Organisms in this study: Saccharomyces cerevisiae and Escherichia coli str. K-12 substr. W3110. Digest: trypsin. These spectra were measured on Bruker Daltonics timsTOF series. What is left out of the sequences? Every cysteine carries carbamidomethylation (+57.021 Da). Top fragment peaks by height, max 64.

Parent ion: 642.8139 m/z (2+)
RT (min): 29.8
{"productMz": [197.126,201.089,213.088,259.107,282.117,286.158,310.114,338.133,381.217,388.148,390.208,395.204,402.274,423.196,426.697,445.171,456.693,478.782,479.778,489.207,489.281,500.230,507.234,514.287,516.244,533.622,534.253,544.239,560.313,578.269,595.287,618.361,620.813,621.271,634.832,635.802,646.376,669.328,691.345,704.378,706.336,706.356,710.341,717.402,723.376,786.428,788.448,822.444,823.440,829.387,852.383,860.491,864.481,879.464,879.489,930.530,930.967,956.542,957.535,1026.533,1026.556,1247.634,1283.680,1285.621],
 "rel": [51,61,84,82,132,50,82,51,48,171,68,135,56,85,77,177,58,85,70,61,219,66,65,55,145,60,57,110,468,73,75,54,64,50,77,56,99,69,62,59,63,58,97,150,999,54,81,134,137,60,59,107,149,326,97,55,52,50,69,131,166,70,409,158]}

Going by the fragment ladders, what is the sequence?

The precursor m/z of 642.8139 at charge 2+ translates to a neutral mass of 1283.613 Da.

Take water plus a proton (19.018) as the start and read the y series from the C-terminus:
y? 390.208: +371.190 = a gap, left open
y? 489.281: +99.073 = V
y? 560.313: +71.032 = A
y? 723.376: +163.063 = Y
y? 822.444: +99.068 = V
y? 879.464: +57.020 = G
y? 1026.533: +147.069 = F
Remainder from the last y ion to MH+: 258.09 = possibly E + E

Putting the steps together: {258.09}FGVYAV{371.190}. This is not a full sequence.

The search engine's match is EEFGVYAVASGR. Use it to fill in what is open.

258.09: EE, 258.085 by calculation
371.190: ASGR, 371.192 by calculation
Its calculated mass is 1283.615 Da, and the precursor gives 1283.613.

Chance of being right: 0.99
Peak assignments:
b3-18: 388.148
y4: 390.208
b4-18: 445.171
y5: 489.281
b5-18: 544.239
y6: 560.313
y7-17: 706.356
y7: 723.376
y8: 822.444
y8 iso1: 823.440
y9: 879.464
y10: 1026.533